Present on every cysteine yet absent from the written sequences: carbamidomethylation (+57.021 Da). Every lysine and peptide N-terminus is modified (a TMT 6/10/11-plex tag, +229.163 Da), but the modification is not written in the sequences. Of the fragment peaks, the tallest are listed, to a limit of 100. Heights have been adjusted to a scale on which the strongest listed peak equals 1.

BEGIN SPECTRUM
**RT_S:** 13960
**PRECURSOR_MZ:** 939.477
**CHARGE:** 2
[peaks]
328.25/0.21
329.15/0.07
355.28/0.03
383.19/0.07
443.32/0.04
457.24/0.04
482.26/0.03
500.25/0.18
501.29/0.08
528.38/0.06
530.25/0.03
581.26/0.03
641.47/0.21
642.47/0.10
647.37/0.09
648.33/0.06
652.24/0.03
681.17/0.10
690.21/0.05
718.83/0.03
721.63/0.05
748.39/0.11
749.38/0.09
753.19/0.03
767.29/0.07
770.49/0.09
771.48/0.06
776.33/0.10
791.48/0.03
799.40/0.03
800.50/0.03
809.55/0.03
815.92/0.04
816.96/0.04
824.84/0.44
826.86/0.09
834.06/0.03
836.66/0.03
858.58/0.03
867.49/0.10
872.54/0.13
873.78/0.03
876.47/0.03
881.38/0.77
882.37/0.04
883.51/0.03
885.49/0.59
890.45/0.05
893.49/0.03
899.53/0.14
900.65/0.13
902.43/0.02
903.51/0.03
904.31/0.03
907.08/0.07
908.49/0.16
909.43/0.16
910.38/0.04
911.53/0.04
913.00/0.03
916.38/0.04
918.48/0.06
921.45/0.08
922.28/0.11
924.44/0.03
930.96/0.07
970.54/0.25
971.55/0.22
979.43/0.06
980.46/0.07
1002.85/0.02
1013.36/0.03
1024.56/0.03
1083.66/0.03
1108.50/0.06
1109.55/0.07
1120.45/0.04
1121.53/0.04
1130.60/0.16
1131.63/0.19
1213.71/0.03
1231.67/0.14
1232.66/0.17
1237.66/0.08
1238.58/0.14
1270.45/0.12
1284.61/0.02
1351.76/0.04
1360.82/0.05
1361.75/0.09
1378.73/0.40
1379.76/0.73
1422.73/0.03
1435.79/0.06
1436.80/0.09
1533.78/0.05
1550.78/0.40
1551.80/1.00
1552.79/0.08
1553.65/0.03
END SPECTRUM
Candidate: NLAIEEACTFGDPIV
Certainty: confident
Molecular formula: C80[13C]4H133N18[15N]O27S
Matched intensity: 37%
Cleavages seen: 11 of 14
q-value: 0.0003
Taxon: Rattus norvegicus
Measured neutral mass: 1876.939 Da
Peptide ends: one end was not made by the enzyme
Matched peaks: {"y(3)+": 328.25, "y(4)+": 443.32, "b(2)+": 457.24, "y(5)-H2O+": 482.26, "y(5)+": 500.25, "b(3)+": 528.38, "b(4)+": 641.47, "b(4)+ M+1": 642.47, "y(6)+": 647.37, "y(7)+": 748.39, "b(5)+": 770.49, "b(6)-H2O+": 881.38, "b(6)-H2O+ M+1": 882.37, "y(8)-H2O+": 890.45, "b(6)+": 899.53, "y(8)+": 908.49, "b(7)+": 970.54, "y(9)+": 979.43, "y(10)+": 1108.50, "b(8)+": 1130.60, "b(9)-H2O+": 1213.71, "b(9)+": 1231.67, "y(11)+": 1237.66, "b(10)-NH3+": 1361.75, "b(10)+": 1378.73, "b(11)+": 1435.79, "b(12)-NH3+": 1533.78, "b(12)+": 1550.78}

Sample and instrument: The biological material was derived from Rattus norvegicus. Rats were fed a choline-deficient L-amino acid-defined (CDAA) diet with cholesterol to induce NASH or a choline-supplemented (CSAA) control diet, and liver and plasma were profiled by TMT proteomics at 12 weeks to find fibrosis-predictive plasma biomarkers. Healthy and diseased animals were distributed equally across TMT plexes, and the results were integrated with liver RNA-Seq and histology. Sample details: strain: Han Wistar (RjHan:WI); time: 12 weeks on diet; diet: CDAA and CSAA animals mixed in one TMT plex. Digestion enzyme: trypsin. Spectra from Orbitrap Fusion Lumos, fragmentation method CID. MS2 resolution: low (0.5 m/z tolerance).